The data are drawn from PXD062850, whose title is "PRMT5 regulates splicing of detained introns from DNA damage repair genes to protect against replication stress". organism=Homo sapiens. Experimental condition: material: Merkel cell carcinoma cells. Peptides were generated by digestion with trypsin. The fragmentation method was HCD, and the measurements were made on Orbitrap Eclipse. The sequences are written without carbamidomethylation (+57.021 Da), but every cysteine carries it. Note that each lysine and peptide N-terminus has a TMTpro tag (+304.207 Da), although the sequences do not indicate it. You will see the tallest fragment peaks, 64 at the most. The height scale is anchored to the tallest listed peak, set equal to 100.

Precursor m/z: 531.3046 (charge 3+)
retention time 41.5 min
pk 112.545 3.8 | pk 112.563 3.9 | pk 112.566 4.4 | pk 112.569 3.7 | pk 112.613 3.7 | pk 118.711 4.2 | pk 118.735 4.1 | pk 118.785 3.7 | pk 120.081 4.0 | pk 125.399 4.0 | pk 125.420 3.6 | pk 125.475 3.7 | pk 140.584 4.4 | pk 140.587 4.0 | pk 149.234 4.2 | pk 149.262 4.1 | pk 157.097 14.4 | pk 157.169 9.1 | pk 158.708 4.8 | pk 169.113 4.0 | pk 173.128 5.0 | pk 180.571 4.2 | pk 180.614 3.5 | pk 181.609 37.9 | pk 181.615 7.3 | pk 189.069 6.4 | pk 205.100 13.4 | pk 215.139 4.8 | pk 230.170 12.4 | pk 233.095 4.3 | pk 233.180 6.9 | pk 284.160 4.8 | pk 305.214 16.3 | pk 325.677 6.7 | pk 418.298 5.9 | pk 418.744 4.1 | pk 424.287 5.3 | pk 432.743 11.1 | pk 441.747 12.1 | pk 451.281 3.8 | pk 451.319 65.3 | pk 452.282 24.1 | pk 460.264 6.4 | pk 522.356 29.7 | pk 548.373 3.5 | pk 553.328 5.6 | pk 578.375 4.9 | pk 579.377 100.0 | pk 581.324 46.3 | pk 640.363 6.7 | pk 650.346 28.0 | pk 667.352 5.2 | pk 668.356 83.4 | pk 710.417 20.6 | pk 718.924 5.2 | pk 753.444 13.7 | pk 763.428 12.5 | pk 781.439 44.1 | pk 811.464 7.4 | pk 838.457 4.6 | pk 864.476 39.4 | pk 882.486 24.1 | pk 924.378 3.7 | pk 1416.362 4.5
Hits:
  FESLTMGAK (99%)
Modifications: only the fixed ones; Molecular formula: C59[13C]14H120N12[15N]4O20S; Monoisotopic mass: 1590.8937 Da; Precursor error: -1.1 ppm; Explained intensity: 70%; Cleavages seen: 8 of 8; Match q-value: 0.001; Protein match: Zinc finger CCHC domain-containing protein 14 (ZCCHC14, Q8WYQ9); Taxon: Homo sapiens
Labelled peaks:
  579.377 y(3)
  668.356 b(3)
  451.319 y(1)
  581.324 b(2)
  781.439 b(4)
  864.476 b(5)-H2O
  522.356 y(2)
  650.346 b(3)-H2O
  452.282 b(1)
  882.486 b(5)
  710.417 y(4)
  305.214 whole tag
  753.444 a(4)
  205.100 int. TM-CO
  763.428 b(4)-H2O
  811.464 y(5)
  640.363 a(3)
  189.069 int. MG
  553.328 a(2)
  424.287 a(1)
  215.139 int. LT
  233.095 int. TM
  120.081 imm F